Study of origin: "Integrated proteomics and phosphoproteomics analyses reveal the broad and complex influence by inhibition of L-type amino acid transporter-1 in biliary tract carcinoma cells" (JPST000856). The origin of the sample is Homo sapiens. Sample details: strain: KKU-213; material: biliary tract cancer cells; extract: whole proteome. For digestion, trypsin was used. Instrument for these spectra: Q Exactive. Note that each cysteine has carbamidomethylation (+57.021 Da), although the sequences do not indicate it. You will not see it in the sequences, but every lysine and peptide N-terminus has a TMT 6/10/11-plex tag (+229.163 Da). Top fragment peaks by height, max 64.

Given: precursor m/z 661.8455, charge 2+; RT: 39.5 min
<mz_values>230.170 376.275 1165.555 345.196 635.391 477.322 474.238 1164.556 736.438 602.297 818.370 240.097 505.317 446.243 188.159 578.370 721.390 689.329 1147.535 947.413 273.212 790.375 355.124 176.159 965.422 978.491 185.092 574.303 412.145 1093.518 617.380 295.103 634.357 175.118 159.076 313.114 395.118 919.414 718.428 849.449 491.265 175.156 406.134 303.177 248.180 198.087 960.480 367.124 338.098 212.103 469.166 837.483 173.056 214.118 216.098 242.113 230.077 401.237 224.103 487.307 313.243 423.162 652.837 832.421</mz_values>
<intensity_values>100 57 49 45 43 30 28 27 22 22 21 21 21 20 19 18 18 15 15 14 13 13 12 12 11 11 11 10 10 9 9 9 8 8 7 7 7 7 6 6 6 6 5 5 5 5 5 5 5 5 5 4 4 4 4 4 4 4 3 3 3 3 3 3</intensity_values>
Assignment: DEQSEEK
Estimated confidence: 0.99
Mods: only the fixed ones
Calculated monoisotopic mass: 1321.6767 Da
Mass error: -0.2 ppm
Backbone bonds with an ion: 6 of 6
Source protein: Myosin-9 (MYH9, P35579)
Species: Homo sapiens
Measured neutral mass: 1321.676 Da
Residues the ladder does not order: none
Explained peaks: 230.17 = tag ion | 376.28 = y1 | 345.20 = b1 | 474.24 = b2 | 602.30 = b3 | 818.37 = b5 | 505.32 = y2 | 446.24 = a2 | 721.39 = y4 | 689.33 = b4 | 947.41 = b6 | 790.38 = a5 | 978.49 = y6 | 574.30 = a3 | 634.36 = y3 | 919.41 = a6 | 849.45 = y5 | 960.48 = y6-H2O | 487.31 = y2-H2O | 652.84 = parent-H2O++ | 832.42 = y5-NH3